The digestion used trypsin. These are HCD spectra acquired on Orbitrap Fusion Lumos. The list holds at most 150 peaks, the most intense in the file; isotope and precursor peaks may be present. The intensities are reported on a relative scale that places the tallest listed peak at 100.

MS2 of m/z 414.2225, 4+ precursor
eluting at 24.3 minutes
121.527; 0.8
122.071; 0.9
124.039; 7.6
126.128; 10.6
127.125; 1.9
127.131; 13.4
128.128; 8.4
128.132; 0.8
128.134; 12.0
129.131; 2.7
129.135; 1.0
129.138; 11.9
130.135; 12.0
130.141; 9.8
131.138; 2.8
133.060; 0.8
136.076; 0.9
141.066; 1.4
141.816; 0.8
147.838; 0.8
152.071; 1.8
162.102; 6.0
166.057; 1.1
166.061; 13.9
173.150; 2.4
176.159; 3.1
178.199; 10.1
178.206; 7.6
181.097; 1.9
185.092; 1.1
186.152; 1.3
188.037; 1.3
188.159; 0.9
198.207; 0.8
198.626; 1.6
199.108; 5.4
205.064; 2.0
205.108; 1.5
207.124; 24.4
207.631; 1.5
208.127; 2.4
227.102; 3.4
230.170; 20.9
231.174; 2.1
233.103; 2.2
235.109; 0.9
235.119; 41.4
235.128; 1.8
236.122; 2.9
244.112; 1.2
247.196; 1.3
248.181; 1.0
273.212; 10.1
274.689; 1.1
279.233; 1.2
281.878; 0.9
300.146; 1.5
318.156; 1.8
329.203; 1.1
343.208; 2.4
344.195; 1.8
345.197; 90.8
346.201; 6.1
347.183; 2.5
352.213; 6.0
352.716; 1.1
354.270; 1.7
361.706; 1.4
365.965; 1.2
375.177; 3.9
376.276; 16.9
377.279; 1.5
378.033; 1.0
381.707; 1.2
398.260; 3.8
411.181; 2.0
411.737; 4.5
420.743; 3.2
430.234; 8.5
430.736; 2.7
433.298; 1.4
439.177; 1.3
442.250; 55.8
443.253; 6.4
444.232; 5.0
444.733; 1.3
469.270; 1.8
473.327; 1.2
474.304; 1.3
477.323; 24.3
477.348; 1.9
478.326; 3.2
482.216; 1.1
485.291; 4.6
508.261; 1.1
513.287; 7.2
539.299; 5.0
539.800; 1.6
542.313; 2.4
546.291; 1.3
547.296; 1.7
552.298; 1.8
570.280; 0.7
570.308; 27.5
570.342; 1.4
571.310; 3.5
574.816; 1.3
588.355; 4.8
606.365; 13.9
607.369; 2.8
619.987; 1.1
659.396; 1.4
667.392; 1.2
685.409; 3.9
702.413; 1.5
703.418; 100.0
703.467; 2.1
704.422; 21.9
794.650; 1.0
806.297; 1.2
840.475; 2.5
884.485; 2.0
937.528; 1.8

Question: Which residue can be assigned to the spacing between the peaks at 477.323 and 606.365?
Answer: The residue mass of glutamate (E) is 129.043, which matches the gap of 129.042.

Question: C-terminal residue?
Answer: The residue is lysine (K).

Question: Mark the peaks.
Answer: y_1 at 376.276, y_2 at 477.323, y_3 at 606.365, y_4 at 703.418, y_4^2+ at 352.213, y_5 at 840.475, y_5^2+ at 420.743, y_6 at 937.528, y_6^2+ at 469.270, b_1 at 345.197, b_2 at 442.250, b_3 at 513.287, b_4 at 570.308, y_3-H2O at 588.355, y_4-H2O at 685.409, y_4-H2O^2+ at 343.208, y_5-H2O^2+ at 411.737, b_4-H2O at 552.298, a_3 at 485.291, a_4 at 542.313, internal-PE-CO at 199.108, internal-GM[+15.9949] at 205.064, internal-PH-CO at 207.124, internal-PE at 227.102, internal-PH at 235.119, internal-GM[+15.9949]PH at 439.177, tag ion at 230.170, tag reporter at 126.128, tag reporter at 127.125, tag reporter at 127.131, tag reporter at 128.128, tag reporter at 128.132, tag reporter at 128.134, tag reporter at 129.131, tag reporter at 129.135, tag reporter at 129.138, tag reporter at 130.135, tag reporter at 130.141, tag reporter at 131.138, internal-PH-CO 13C at 208.127, tag ion 13C at 231.174, internal-PH 13C at 236.122, b_1 13C at 346.201, y_4^2+ 13C at 352.716, y_1 13C at 377.279, b_2 13C at 443.253, y_2 13C at 478.326, b_4 13C at 571.310, y_3 13C at 607.369, y_4 13C at 704.422

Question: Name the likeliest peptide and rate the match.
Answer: {"[+229.1629]-DPAGM[+15.9949]PHPETK[+229.1629]": "confident, 99%"}